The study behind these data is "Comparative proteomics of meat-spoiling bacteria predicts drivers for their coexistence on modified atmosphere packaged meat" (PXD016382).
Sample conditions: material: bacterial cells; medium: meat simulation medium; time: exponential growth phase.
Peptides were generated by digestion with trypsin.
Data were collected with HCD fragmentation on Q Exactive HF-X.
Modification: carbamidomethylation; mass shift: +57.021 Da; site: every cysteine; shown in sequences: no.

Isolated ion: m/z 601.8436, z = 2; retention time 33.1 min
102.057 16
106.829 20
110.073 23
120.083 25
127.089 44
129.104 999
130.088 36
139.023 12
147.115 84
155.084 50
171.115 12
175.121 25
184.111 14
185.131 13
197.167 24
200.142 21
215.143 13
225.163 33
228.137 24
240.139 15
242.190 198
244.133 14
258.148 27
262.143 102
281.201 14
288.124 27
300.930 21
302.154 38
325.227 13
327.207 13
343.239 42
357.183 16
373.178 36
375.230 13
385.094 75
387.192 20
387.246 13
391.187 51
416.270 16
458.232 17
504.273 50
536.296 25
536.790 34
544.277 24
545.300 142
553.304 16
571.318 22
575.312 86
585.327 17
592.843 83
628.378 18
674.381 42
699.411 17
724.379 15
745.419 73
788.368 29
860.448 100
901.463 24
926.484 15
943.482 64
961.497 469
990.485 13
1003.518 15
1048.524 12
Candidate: LKTDAVALEDK
Match confidence: confident
Alternative assignments: none close
Modified residues: none
Calculated monoisotopic mass: 1201.6554 Da
Error: +14.3 ppm
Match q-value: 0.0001
Protein match: Murein transglycosylase (CKN69_07065, A0A7Z8CYL9)
Measured neutral mass: 1201.673 Da
Residues the ladder does not order: none
Explained peaks:
102.057 16 Imm-E
106.829 20 ?
110.073 23 ?
120.083 25 ?
127.089 44 ?
129.104 999 y1-18
130.088 36 y1-17
139.023 12 ?
147.115 84 y1
155.084 50 ?
171.115 12 internal-AV
175.121 25 ?
184.111 14 ?
185.131 13 internal-AL
197.167 24 ?
200.142 21 ?
215.143 13 ?
225.163 33 b2-17
228.137 24 ?
240.139 15 ?
242.190 198 b2
244.133 14 y2-18
258.148 27 ?
262.143 102 y2
281.201 14 ?
288.124 27 internal-TDA
300.930 21 ?
302.154 38 ?
325.227 13 b3-18
327.207 13 ?
343.239 42 b3
357.183 16 internal-DAVA
373.178 36 y3-18
375.230 13 ?
385.094 75 ?
387.192 20 internal-TDAV
387.246 13 ?
391.187 51 y3
416.270 16 ?
458.232 17 ?
504.273 50 y4
536.296 25 y10-18^2
536.790 34 y10-17^2
544.277 24 ?
545.300 142 y10^2
553.304 16 ?
571.318 22 ?
575.312 86 y5
585.327 17 ?
592.843 83 precursor-18^2
628.378 18 b6
674.381 42 y6
699.411 17 b7
724.379 15 ?
745.419 73 y7
788.368 29 ?
860.448 100 y8
901.463 24 ?
926.484 15 ?
943.482 64 y9-18
961.497 469 y9
990.485 13 ?
1003.518 15 ?
1048.524 12 ?